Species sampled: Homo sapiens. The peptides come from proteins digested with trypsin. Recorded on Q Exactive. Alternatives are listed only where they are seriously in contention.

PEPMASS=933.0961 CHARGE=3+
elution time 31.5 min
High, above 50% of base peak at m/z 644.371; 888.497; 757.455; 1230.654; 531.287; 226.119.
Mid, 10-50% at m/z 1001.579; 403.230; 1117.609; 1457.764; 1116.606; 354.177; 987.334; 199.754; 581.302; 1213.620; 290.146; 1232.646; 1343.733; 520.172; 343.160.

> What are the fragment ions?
{"int PQ": 226.12, "y(2)": 290.15, "int LND": 343.16, "int PQQ": 354.18, "y(3)": 403.23, "b(5)-H2O": 520.17, "y(4)": 531.29, "int PQQNL": 581.30, "y(5)": 644.37, "y(6)": 757.46, "y(7)": 888.50, "b(9)": 987.33, "y(8)": 1001.58, "y(9)": 1116.61, "y(9)+i": 1117.61, "y(10)-NH3": 1213.62, "y(10)": 1230.65, "y(11)": 1343.73, "y(12)": 1457.76}

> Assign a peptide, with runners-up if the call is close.
SSM[+15.9949]SENGYDPQQNLNDLMLLQLDR - near certain

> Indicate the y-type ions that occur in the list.
y2, y3, y4, y5, y6, y7, y8, y9, y10, y11 and y12.